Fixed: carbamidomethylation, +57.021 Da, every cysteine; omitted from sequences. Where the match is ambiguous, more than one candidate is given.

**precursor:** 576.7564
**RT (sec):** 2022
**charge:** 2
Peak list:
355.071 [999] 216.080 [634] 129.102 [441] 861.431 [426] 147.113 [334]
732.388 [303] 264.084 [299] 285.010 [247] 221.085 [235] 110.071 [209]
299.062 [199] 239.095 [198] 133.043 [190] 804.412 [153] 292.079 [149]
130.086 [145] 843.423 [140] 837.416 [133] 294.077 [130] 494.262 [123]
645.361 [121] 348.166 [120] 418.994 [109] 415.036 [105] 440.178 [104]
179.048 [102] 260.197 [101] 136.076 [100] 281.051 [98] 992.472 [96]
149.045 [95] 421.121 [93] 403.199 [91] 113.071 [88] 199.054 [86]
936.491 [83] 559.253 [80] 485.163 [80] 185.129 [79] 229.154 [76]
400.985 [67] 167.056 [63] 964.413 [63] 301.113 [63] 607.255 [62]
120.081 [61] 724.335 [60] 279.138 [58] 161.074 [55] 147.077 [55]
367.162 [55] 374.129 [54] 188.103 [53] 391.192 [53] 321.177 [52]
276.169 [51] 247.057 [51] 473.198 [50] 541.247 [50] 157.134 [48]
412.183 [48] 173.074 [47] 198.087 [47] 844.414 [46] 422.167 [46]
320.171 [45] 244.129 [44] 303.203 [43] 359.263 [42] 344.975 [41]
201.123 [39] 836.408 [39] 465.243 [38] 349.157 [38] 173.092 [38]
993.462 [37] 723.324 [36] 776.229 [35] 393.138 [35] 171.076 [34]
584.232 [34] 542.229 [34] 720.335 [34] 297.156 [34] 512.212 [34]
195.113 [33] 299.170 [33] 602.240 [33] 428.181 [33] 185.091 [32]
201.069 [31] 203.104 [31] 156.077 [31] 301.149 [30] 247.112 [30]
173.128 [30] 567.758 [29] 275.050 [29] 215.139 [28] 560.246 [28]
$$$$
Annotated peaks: 147.113 [y1 +K] | 260.197 [y2 +L] | 359.263 [y3 +V] | 645.361 [y6 +GND] | 732.388 [y7 +S] | 861.431 [y8 +E] | 992.472 [y9 +M] | 292.079 [b2 +CM] | 421.121 [b3 +E] | 129.102 [y1-H2O] | 130.086 [y1-NH3] | 843.423 [y8-H2O] | 776.229 [b7-H2O] | 133.043 [a1] | 264.084 [a2] | 374.129 [int SGND]
First choice: CMESGNDVLK - 99%
Chemical formula: C45H77N13O18S2 | Monoisotopic mass: 1151.4951 Da | Precursor mass error: +2.7 ppm | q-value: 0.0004 | Observed mass: 1151.498 Da | Peptide ends: one end was not made by the enzyme

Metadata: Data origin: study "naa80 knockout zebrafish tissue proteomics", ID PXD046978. The sample was sourced from Danio rerio. Zebrafish carrying CRISPR knockout alleles of naa80, the actin N-terminal acetyltransferase, were used to test whether Naa80 acetylates actins in vivo. Skeletal muscle, heart and gut from wild-type, heterozygous and homozygous (two allele) adult fish were analysed by shotgun proteomics to read actin N-terminal acetylation status. Tissue lysis in NP-40 buffer, reduction/alkylation, protein aggregation capture on magnetic beads, trypsin/LysC digestion, C18 desalting; nanoLC 50 cm C18, 195 min gradient, Orbitrap Exploris 480 DDA Top15 HCD. Sample details: material: gut; genotype: wild type. Peptides were produced with trypsin as the protease. Run on Orbitrap Exploris 480, fragmented with HCD.